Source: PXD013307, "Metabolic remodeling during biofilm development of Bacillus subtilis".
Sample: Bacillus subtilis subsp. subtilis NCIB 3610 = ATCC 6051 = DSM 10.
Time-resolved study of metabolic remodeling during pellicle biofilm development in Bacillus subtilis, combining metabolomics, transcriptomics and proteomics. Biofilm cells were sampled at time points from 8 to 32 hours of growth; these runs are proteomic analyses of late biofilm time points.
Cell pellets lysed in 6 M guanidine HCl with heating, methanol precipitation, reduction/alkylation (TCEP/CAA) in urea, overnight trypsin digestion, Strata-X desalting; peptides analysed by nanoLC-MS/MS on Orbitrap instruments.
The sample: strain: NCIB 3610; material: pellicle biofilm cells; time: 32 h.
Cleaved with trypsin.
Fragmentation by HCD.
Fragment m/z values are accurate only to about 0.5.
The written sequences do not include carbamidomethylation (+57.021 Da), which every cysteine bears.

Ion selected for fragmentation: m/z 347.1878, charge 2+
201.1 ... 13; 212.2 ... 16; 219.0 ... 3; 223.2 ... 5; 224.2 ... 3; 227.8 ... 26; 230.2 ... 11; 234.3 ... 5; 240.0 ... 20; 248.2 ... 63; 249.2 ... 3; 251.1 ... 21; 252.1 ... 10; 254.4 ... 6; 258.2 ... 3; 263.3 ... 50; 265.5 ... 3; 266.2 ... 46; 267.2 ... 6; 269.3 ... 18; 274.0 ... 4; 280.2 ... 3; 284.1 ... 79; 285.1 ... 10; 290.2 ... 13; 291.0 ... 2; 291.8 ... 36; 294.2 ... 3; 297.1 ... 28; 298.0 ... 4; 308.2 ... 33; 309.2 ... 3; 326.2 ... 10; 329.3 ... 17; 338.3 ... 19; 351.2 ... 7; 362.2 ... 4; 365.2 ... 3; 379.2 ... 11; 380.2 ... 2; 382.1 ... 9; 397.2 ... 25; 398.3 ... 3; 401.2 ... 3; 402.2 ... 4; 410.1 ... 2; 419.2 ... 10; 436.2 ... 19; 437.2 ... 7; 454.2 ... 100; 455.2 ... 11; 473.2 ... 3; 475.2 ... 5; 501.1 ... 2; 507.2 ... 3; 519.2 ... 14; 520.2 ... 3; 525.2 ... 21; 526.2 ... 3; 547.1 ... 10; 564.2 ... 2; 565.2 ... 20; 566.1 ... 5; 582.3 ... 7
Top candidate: [Gln->pyro-Glu]-QGAGLHK
Assignment confidence: 0.99
Competing matches: none
Mods: cyclisation to pyroglutamate on the N-terminus; Chemical formula: C30H48N10O9; Mass error: +0.7 ppm; Backbone bonds with an ion: 6 of 6; Organism: Bacillus subtilis; Measured neutral mass: 692.361 Da; Order not fixed by the main ion series: none
Ion assignments:
ion	m/z
y4²⁺	227.8
b3	240.0
y5²⁺	263.3
y2-H2O	266.2
y2	284.1
y6²⁺	291.8
b4	297.1
prec-H2O²⁺	338.3
y3-H2O	379.2
y3	397.2
y3 iso1	398.3
b5	410.1
y4	454.2
y4 iso1	455.2
a6	519.2
y5	525.2
y5 iso1	526.2
b6	547.1
y6	582.3